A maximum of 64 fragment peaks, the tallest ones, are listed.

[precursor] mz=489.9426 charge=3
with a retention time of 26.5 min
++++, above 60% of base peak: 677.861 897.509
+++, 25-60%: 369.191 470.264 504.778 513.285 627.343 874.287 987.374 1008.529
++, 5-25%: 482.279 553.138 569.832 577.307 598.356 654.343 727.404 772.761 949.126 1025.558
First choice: ITDIQGIEKPEPK
Match confidence: 99%
Molecular formula: C65H110N16O22
Theoretical neutral mass: 1466.7981 Da
Mass error: +5.4 ppm
Matched intensity: 69%
Cleavages seen: 8 of 12
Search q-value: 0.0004
Measured neutral mass: 1466.806 Da
Order not shown by the fragments: G6-I7, P10-K13
Matched peaks:
y8 897.51
y12^2 677.86
y11^2 627.34
y4 470.26
y9-17^2 504.78
y9^2 513.29
y9-17 1008.53
y5 598.36
y6 727.40
y9 1025.56
y10^2 569.83

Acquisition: organism=Arabidopsis thaliana. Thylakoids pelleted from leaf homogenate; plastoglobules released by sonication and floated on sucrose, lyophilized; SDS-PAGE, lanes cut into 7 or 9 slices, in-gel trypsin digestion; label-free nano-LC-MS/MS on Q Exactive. Sample details: strain: Col-0; time: 2.5 weeks growth; medium: soil, 16 hour photoperiod. Digest: trypsin. Instrument for these spectra: Q Exactive.